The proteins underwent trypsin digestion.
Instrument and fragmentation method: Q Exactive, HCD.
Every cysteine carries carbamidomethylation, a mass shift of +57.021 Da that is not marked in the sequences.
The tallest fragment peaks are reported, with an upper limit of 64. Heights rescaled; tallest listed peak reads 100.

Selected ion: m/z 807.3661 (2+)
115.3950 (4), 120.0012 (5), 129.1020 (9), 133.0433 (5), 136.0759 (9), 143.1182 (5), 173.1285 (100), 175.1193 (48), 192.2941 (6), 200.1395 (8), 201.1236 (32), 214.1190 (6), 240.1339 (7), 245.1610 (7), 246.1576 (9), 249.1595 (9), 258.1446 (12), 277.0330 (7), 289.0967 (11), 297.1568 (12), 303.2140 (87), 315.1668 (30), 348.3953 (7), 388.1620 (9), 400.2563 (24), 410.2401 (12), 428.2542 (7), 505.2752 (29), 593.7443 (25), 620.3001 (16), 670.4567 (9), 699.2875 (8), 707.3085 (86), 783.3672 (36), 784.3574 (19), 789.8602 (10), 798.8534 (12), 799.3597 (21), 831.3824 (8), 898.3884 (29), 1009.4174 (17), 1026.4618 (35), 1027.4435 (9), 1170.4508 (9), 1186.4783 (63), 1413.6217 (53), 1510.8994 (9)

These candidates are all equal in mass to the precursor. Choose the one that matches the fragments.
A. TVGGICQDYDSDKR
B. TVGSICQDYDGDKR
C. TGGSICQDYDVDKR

Option A: TVGGICQDYDSDKR. Matches (b and y ions) = 16 for A, 6 for B and 2 for C.

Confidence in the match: very high
Fragment assignments: 133.0433 is imm(C(cam)), 136.0759 is imm(Y), 173.1285 is a2, 175.1193 is y1, 201.1236 is b2, 214.1190 is int. VGG, 240.1339 is b3-H2O, 258.1446 is b3, 289.0967 is int. CQ, 297.1568 is b4-H2O, 303.2140 is y2, 315.1668 is b4, 400.2563 is a5, 410.2401 is b5-H2O, 428.2542 is b5, 505.2752 is y4, 593.7443 is y9++, 620.3001 is y5, 707.3085 is y12++, 783.3672 is y6, 798.8534 is parent-NH3++, 799.3597 is parent-NH3++ 13C, 831.3824 is b8, 898.3884 is y7, 1009.4174 is y8-NH3, 1026.4618 is y8, 1186.4783 is y9, 1413.6217 is y12